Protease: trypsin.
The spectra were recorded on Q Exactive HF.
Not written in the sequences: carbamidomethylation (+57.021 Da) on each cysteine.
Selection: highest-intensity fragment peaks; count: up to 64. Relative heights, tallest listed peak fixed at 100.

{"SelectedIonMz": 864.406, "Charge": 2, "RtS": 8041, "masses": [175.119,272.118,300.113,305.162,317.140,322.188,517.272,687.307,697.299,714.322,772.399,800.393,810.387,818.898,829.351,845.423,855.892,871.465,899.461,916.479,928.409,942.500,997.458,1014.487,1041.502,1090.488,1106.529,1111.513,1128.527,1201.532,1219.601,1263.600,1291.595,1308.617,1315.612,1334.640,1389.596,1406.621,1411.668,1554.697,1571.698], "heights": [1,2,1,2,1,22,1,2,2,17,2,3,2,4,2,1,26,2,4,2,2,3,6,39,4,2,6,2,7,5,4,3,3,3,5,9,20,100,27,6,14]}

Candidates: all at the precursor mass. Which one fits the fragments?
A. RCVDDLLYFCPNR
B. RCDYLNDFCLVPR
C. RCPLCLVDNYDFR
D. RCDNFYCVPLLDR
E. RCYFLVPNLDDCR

C

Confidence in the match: almost certain, 99%
Matched peaks: 175.119 (y1); 300.113 (b2-NH3); 305.162 (y2-NH3); 317.140 (b2); 322.188 (y2); 687.307 (b5); 697.299 (y5-NH3); 714.322 (y5); 772.399 (a6); 800.393 (b6); 829.351 (y6); 855.892 (p-NH3 2+); 871.465 (a7); 899.461 (b7); 928.409 (y7); 997.458 (b8-NH3); 1014.487 (b8); 1041.502 (y8); 1111.513 (b9-NH3); 1128.527 (b9); 1201.532 (y9); 1263.600 (a10); 1291.595 (b10); 1389.596 (b11-NH3); 1406.621 (b11); 1411.668 (y11); 1571.698 (y12)